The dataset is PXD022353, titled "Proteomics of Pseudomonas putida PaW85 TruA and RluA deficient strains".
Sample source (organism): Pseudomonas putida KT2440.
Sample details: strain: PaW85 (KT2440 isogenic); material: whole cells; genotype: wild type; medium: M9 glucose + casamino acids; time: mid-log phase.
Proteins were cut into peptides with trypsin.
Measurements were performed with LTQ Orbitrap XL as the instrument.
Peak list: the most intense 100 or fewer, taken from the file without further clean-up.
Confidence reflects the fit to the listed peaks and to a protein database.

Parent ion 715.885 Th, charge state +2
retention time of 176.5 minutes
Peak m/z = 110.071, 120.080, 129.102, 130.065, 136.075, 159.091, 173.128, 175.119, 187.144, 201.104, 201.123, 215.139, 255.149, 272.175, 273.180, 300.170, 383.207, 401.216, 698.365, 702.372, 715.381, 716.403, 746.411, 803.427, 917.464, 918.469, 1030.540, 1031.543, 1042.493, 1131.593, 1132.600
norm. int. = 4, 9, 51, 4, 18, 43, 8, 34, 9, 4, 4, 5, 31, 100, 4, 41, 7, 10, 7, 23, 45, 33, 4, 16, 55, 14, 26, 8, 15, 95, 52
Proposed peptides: {"WLTLNTGEELVR": "confident"}
PTMs: none
Elemental formula: C64H103N17O20
Monoisotopic mass: 1429.7565 Da
Explained intensity: 69%
Backbone bonds with an ion: 6 of 11
Fragment matches: 175.119 = y(1)+ | 702.372 = y(6)+ | 803.427 = y(7)+ | 917.464 = y(8)+ | 1030.540 = y(9)+ | 1131.593 = y(10)+ | 300.170 = b(2)+ | 401.216 = b(3)+ | 383.207 = b(3)-H2O+ | 272.175 = a(2)+ | 187.144 = int. LT-CO | 215.139 = int. LT | 159.091 = imm W | 273.180 = a(2)+ 13C | 918.469 = y(8)+ 13C | 1031.543 = y(9)+ 13C | 1132.600 = y(10)+ 13C